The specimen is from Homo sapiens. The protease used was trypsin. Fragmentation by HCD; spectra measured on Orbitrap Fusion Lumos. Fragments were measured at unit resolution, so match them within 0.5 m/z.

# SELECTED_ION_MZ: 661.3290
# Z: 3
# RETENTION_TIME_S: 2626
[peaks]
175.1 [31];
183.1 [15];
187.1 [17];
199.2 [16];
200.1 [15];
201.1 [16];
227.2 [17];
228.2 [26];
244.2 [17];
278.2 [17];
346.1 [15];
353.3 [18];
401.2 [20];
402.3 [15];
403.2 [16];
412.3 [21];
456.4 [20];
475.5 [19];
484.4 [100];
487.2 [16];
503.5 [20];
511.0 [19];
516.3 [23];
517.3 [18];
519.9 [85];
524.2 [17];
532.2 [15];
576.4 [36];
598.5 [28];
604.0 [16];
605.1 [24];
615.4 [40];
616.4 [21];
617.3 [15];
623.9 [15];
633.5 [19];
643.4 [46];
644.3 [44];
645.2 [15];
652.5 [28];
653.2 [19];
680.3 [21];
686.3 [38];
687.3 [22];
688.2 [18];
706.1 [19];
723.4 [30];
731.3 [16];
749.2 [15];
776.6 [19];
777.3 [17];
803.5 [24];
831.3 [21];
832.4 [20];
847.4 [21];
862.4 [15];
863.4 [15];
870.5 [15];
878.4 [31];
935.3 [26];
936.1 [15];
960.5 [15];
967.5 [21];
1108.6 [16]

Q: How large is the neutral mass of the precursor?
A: Applying (m/z − 1.00728) × 3 yields 1980.965 Da.

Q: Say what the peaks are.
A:
mz,ion
175.1,y1
402.3,y4
412.3,y8(2+) or b4-H2O
484.4,y10(2+)
516.3,y5
519.9,y11(2+)
576.4,y12(2+)
615.4,y6
616.4,y6+i
680.3,b6
686.3,y7
687.3,y7+i
831.3,b7
967.5,y10

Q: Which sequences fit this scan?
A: INMAHLC(+47.98)IAGSHAVNGVAR (confidence 0.90)

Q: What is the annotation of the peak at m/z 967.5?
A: m/z 967.5 is assigned as y10, that is, the last 10 residues (GSHAVNGVAR), charge 1+.

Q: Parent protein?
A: Glycogen phosphorylase, muscle form (PYGM, P11217), residues 440 to 458; the same sequence is also encoded elsewhere (other genes: 1).